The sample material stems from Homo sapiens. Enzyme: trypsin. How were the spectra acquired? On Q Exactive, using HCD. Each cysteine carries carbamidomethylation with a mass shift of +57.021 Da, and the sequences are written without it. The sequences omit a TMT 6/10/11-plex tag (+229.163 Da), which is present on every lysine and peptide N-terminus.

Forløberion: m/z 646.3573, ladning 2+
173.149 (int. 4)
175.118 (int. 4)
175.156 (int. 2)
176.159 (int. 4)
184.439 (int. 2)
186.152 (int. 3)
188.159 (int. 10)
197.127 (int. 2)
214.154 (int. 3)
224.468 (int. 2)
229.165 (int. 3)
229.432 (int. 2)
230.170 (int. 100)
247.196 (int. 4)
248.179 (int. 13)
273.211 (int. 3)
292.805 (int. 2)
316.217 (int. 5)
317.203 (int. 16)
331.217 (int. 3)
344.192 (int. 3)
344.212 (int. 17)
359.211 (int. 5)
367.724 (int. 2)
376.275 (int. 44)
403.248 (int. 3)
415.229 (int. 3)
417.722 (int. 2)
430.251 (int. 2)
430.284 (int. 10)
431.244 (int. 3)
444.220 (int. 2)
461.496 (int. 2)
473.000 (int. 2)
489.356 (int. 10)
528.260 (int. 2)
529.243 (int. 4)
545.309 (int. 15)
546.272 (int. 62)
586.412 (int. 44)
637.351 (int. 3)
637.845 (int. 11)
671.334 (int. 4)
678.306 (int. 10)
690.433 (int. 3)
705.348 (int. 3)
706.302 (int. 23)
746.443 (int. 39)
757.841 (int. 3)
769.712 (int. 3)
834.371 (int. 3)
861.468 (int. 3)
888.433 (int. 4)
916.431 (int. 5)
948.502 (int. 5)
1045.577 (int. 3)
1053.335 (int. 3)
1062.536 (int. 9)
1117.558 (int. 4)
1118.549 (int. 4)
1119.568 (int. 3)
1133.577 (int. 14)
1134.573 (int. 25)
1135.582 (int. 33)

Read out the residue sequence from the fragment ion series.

The precursor appears at m/z 646.3573 with charge 2+; its neutral mass is 1290.700 Da.

y ladder from the C-terminus, baseline water + proton = 19.018:
y1 376.275: +357.257 = K(+229.16)
y2 489.356: +113.081 = L/I
y3 586.412: +97.056 = P
y4 746.443: +160.031 = C(+57.02)
y5 861.468: +115.025 = D
y6 948.502: +87.034 = S
End of the y ladder to MH+: 343.21 = N with the terminal +229.16

b ions, from the N-terminus, starting at a proton (1.007):
b1 344.212: +343.205 = N with the terminal +229.16
b2 431.244: +87.032 = S
b3 546.272: +115.028 = D
b4 706.302: +160.030 = C(+57.02)
b6 916.431: +210.129 = perhaps L/I + P (order unknown)
Remaining mass between the last b ion and MH+ - H2O: 357.27 = K(+229.16)

The peptide comes out as NSDCPLK, calculated mass 1290.701 Da. Telling L from I takes more than these masses.

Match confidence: almost certain
Matched peaks: 376.275 y1; 489.356 y2; 586.412 y3; 746.443 y4; 861.468 y5; 948.502 y6; 344.212 b1; 431.244 b2; 546.272 b3; 706.302 b4; 916.431 b6; 528.260 b3-H2O; 529.243 b3-NH3; 316.217 a1; 403.248 a2; 678.306 a4; 637.351 precursor-H2O^2; 637.845 precursor-NH3^2; 230.170 whole tag